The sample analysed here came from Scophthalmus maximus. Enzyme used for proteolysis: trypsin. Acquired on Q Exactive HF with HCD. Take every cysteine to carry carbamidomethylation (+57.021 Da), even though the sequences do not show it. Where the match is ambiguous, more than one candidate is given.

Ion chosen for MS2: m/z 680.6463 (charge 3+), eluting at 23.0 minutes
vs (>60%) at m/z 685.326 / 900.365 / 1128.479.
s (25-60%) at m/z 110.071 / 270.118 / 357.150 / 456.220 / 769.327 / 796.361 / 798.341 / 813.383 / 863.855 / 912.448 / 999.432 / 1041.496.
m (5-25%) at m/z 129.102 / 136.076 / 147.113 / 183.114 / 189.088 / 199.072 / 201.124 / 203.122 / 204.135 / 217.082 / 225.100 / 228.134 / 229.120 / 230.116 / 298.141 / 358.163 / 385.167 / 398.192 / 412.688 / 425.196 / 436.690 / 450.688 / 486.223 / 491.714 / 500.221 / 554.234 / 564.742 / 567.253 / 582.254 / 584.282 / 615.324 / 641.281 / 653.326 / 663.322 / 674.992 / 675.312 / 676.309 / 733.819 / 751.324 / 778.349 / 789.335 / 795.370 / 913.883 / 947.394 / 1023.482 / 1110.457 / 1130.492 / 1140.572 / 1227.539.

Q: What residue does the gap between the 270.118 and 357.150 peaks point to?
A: gap=87.032; residue=serine (S); residue mass=87.032

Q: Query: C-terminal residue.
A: Asparagine, i.e. N.

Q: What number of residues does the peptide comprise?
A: It contains 17 residues.

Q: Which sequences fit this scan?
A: TWHESQMVEVQTQVSHN
Confidence: 99%

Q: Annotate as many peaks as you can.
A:
- imm H, 110.071
- internal-ES-CO, 189.088
- internal-ES-H2O, 199.072
- internal-VE-CO, 201.124
- internal-ES, 217.082
- internal-SH, 225.100
- internal-VQ, 228.134
- internal-VE, 229.120
- y2, 270.118
- y3, 357.150
- b6(2+), 385.167
- y7-H2O(2+), 398.192
- b3, 425.196
- b7(2+), 450.688
- y4, 456.220
- b8-NH3(2+), 491.714
- b8(2+), 500.221
- b4, 554.234
- b9(2+), 564.742
- y5-NH3, 567.253
- y5, 584.282
- y6, 685.326
- b6-H2O, 751.324
- b6, 769.327
- y7-H2O, 795.370
- y7-NH3, 796.361
- y7, 813.383
- b7, 900.365
- y8, 912.448
- b8, 999.432
- y9-H2O, 1023.482
- y9, 1041.496
- b9-H2O, 1110.457
- b9, 1128.479
- y10, 1140.572
- b10, 1227.539

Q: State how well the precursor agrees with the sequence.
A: theoretical_mz=680.6462; error=+0.2 ppm.

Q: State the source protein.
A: IF rod domain-containing protein (F2P81_011969, A0A6A4ST99), residues 367 to 383 (shared; other genes: 2).

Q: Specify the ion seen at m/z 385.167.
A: At m/z 385.167: b6(2+), corresponding to the first 6 residues (TWHESQ), charge 2+.